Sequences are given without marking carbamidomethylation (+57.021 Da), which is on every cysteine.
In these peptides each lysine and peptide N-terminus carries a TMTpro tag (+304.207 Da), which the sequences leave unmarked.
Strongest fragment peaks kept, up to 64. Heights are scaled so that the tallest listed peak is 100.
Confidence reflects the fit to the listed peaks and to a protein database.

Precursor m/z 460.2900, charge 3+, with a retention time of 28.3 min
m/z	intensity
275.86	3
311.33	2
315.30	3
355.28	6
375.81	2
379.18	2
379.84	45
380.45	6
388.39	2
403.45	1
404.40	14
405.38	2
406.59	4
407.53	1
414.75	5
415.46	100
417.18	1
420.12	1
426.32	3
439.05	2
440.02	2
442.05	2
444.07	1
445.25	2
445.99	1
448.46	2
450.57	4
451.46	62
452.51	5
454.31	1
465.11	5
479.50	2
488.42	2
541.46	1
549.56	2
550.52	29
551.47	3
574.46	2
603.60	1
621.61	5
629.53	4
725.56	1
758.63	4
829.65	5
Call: VPQEAVK
Conf.: 99%
Formula: C50[13C]14H109N11[15N]4O17; Calculated mass: 1377.8477 Da; Mass error: +0.3 ppm; Backbone bonds with an ion: 5 of 6; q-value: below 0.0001; Protein: Tudor and KH domain-containing protein (TDRKH, Q9Y2W6); Residues: 59-65; Neutral mass: 1377.848 Da
Fragment ions:
275.86	3	y2++
311.33	2	?
315.30	3	?
355.28	6	?
375.81	2	y4++
379.18	2	?
379.84	45	b4++
380.45	6	?
388.39	2	?
403.45	1	?
404.40	14	b1
405.38	2	b1 iso1
406.59	4	?
407.53	1	?
414.75	5	?
415.46	100	b5++
417.18	1	?
420.12	1	?
426.32	3	?
439.05	2	?
440.02	2	?
442.05	2	?
444.07	1	?
445.25	2	?
445.99	1	?
448.46	2	?
450.57	4	?
451.46	62	y1
452.51	5	y1 iso1
454.31	1	?
465.11	5	b6++
479.50	2	?
488.42	2	y6++
541.46	1	?
549.56	2	?
550.52	29	y2
551.47	3	y2 iso1
574.46	2	?
603.60	1	?
621.61	5	y3
629.53	4	b3
725.56	1	?
758.63	4	b4
829.65	5	b5

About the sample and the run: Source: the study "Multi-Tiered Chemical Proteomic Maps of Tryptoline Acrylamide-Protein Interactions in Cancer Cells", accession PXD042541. Organism: Homo sapiens. Experimental condition: strain: Ramos; material: cells. Enzyme: trypsin. Ion dissociation was performed by CID. Expect fragment mass errors of up to 0.5 m/z.